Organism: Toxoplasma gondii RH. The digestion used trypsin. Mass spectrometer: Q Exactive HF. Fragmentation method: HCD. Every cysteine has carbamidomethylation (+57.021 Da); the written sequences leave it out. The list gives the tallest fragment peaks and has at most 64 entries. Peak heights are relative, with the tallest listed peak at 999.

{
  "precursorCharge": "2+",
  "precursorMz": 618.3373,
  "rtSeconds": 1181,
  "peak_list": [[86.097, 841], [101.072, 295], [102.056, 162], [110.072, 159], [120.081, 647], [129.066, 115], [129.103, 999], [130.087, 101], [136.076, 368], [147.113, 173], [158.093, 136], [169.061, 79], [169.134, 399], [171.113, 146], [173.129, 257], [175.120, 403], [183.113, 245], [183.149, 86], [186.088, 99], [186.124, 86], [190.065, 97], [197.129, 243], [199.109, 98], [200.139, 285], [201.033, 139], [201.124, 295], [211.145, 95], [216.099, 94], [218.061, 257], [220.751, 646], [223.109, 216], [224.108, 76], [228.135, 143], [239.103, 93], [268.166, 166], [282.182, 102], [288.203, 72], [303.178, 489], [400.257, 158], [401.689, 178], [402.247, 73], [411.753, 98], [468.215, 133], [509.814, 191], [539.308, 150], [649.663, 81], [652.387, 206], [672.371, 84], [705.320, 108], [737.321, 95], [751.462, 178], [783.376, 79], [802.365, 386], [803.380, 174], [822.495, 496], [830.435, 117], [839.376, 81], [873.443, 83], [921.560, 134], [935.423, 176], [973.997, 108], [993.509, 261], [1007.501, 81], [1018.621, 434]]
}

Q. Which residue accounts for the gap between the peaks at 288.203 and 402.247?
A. The residue mass of asparagine (N) is 114.043, which matches the gap of 114.044.

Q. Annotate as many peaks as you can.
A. y1 +R at 175.120 | y2 +L at 288.203 | y3 +N at 402.247 | y4 +H at 539.308 | y5 +L at 652.387 | y6 +V at 751.462 | y7 +A at 822.495 | y7^2+ at 411.753 | y8 +V at 921.560 | y9 +P at 1018.621 | y9^2+ at 509.814 | b2 +GC at 218.061 | y1-NH3 at 158.093 | a2 at 190.065 | int. PVA at 268.166 | Imm-L/I at 86.097 | Imm-H at 110.072

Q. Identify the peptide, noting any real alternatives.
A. GCPVAVLHNLR
Estimated probability: 99%

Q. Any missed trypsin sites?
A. None.

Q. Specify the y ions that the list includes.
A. y1, y2, y3, y4, y5, y6, y7, y8 and y9.

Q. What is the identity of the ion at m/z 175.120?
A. Peak at m/z 175.120, assigned y1: the last residue (R), charge 1+.